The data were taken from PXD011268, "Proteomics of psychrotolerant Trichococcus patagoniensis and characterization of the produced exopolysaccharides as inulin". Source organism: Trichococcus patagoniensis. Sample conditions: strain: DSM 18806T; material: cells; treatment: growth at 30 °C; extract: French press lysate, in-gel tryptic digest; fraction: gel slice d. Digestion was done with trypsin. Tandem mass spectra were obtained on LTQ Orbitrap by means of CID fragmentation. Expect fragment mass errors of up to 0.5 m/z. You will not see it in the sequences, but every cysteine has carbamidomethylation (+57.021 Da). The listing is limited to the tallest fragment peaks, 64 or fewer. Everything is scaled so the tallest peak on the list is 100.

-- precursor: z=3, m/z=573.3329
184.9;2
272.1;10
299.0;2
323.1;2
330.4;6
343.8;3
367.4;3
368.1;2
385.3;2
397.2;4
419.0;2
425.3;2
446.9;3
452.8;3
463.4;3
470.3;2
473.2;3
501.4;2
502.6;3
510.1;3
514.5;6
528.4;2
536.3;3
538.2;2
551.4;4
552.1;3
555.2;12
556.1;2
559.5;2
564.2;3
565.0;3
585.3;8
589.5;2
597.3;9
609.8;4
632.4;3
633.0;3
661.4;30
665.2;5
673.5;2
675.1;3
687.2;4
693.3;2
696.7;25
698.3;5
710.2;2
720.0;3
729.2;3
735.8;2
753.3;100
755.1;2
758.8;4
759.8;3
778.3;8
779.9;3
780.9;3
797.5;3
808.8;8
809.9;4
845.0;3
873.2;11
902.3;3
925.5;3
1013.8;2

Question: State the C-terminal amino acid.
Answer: Lysine, written K.

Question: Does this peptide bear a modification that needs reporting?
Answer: No modifications to list.

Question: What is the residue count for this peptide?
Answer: It contains 19 residues.

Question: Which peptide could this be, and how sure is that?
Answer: VIIAGAGGAAHLPGMIAAK, probability 99%

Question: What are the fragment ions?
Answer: 272.1 = y3-NH3 | 397.2 = b4 | 597.3 = y13++ | 633.0 = y14++ | 661.4 = y15++ | 696.7 = y16++ | 753.3 = y17++